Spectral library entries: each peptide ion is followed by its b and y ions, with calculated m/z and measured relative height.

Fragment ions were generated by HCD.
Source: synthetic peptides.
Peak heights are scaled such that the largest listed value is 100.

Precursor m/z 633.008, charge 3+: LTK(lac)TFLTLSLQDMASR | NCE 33
175.119	19	y(1)
215.139	14	b(2)
262.151	10	y(2)
333.188	18	y(3)
354.161	4	y(6)(2+)
415.255	4	b(3)
439.255	5	b(7)(2+)
464.229	44	y(4)
516.303	7	b(4)
579.255	65	y(5)
663.371	17	b(5)
707.314	100	y(6)
776.455	12	b(6)
820.398	42	y(7)
877.503	6	b(7)
907.430	76	y(8)
1020.514	16	y(9)
1121.562	5	y(10)

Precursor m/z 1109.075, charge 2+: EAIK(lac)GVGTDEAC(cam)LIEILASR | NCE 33
175.119	100	y(1)
201.087	74	b(2)
262.151	26	y(2)
333.188	48	y(3)
446.272	65	y(4)
559.356	27	y(5)
688.399	51	y(6)
801.483	50	y(7)
914.567	30	y(8)

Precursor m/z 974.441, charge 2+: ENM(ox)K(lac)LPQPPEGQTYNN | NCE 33
133.061	12	y(1)
244.093	14	b(2)
247.104	18	y(2)
391.128	20	b(3)
591.244	26	b(4)
704.328	23	b(5)
1019.443	100	y(9)

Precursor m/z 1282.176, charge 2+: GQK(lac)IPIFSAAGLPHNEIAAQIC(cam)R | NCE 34
175.119	5	y(1)
186.087	10	b(2)
386.203	100	b(3)
499.287	6	b(4)
596.340	3	b(5)
1478.753	6	y(13)

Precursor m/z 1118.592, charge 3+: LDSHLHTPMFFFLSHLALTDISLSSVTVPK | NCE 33
147.113	16	y(1)
229.118	5	b(2)
244.166	17	y(2)
316.150	2	b(3)
444.282	12	y(4)
451.230	2	b(8)(2+)
630.382	9	y(6)
830.498	7	y(8)
962.482	3	b(16)(2+)
1030.614	40	y(10)
1105.067	2	b(19)(2+)
1145.641	2	y(11)
1161.641	3	y(21)(2+)
1246.689	100	y(12)
1359.773	25	y(13)
1519.812	4	y(27)(2+)

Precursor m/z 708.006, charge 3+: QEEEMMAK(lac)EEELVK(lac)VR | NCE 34
175.119	55	y(1)
258.108	11	b(2)
274.187	32	y(2)
287.190	5	y(4)(2+)
387.151	10	b(3)
474.303	81	y(3)
516.194	14	b(4)
537.295	2	y(8)(2+)
573.372	100	y(4)
647.234	16	b(5)
686.456	66	y(5)
778.275	16	b(6)
815.499	65	y(6)
849.312	21	b(7)
944.541	74	y(7)
1049.428	7	b(8)
1073.584	68	y(8)
1178.470	3	b(9)
1273.700	10	y(9)
1344.737	4	y(10)

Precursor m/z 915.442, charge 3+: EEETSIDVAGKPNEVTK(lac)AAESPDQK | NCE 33
147.113	15	y(1)
259.092	45	b(2)
275.171	52	y(2)
388.135	27	b(3)
390.198	14	y(3)
487.251	100	y(4)
574.283	87	y(5)
576.215	12	b(5)
703.326	27	y(6)
774.363	72	y(7)
793.389	16	y(14)(2+)
845.400	92	y(8)
857.436	15	y(15)(2+)
885.947	12	y(16)(2+)
921.466	38	y(17)(2+)
971.000	20	y(18)(2+)
1028.513	47	y(19)(2+)
1045.516	30	y(9)
1085.055	19	y(20)(2+)
1128.571	29	y(21)(2+)
1146.564	62	y(10)
1179.095	14	y(22)(2+)
1243.616	7	y(23)(2+)
1245.632	12	y(11)
1374.675	10	y(12)
1585.770	98	y(14)

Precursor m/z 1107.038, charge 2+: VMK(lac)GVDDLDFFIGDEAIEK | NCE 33
147.113	71	y(1)
276.155	50	y(2)
389.239	27	y(3)
431.232	64	b(3)
488.254	33	b(4)
589.319	51	y(5)
761.368	100	y(7)
874.452	31	y(8)
1021.520	38	y(9)
1283.615	40	y(11)

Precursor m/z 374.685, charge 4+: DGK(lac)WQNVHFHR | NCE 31
156.593	2	y(2)(2+)
173.056	18	b(2)
175.119	88	y(1)
187.090	21	b(3)(2+)
230.127	12	y(3)(2+)
270.477	1	y(6)(3+)
280.129	7	b(4)(2+)
298.656	100	y(4)(2+)
312.178	48	y(2)
348.190	34	y(5)(2+)
373.172	90	b(3)
405.212	61	y(6)(2+)
441.895	5	y(9)(3+)
450.714	1	b(7)(2+)
459.246	96	y(3)
469.241	24	y(7)(2+)
519.244	2	b(8)(2+)
559.251	10	b(4)
562.281	14	y(8)(2+)
596.305	58	y(4)
687.310	1	b(5)
695.374	9	y(5)
809.417	1	y(6)
937.475	1	y(7)

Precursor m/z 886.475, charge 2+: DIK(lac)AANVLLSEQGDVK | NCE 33
147.113	100	y(1)
229.118	40	b(2)
246.181	28	y(2)
418.230	20	y(4)
429.234	74	b(3)
500.271	21	b(4)
546.288	28	y(5)
571.309	16	b(5)
675.331	18	y(6)
685.352	12	b(6)
762.363	65	y(7)
784.420	13	b(7)
875.447	65	y(8)
988.531	54	y(9)
1087.599	20	y(10)
1201.642	26	y(11)
1272.679	53	y(12)
1343.717	55	y(13)